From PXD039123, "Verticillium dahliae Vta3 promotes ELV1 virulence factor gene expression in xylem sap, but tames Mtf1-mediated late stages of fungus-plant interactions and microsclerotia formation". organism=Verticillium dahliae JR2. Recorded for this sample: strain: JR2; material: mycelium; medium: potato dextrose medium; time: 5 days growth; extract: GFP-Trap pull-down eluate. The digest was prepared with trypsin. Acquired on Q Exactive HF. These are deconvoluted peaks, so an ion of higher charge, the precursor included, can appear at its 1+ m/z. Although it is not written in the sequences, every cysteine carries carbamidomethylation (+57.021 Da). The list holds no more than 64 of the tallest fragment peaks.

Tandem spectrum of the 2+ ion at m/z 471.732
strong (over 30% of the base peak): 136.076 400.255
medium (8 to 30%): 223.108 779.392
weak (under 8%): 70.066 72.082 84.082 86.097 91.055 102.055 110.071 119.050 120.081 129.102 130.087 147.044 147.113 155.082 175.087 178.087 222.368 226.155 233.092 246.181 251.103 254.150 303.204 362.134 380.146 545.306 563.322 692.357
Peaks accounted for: 147.113 is y1 +K | 246.181 is y2 +V | 303.204 is y3 +G | 400.255 is y4 +P | 563.322 is y5 +Y | 692.357 is y6 +E | 779.392 is y7 +S | 251.103 is b2 +YS | 380.146 is b3 +E | 129.102 is y1-H2O | 130.087 is y1-NH3 | 233.092 is b2-H2O | 362.134 is b3-H2O | 223.108 is a2 | 155.082 is PG internal | 254.150 is PGV internal | 70.066 is imm. P | 72.082 is imm. V | 84.082 is imm. K-NH3 | 102.055 is imm. E | 136.076 is imm. Y
Match: YSEYPGVK (confidence 99%)
PTMs: none | Chemical formula: C44H63N9O14 | Bond coverage: 7 of 7 | Protein: Pyruvate decarboxylase (BJF96_g10023, A0A2J8D0J1) | Species: Verticillium dahliae | Neutral mass: 941.449 Da | Stretches of unproven order: none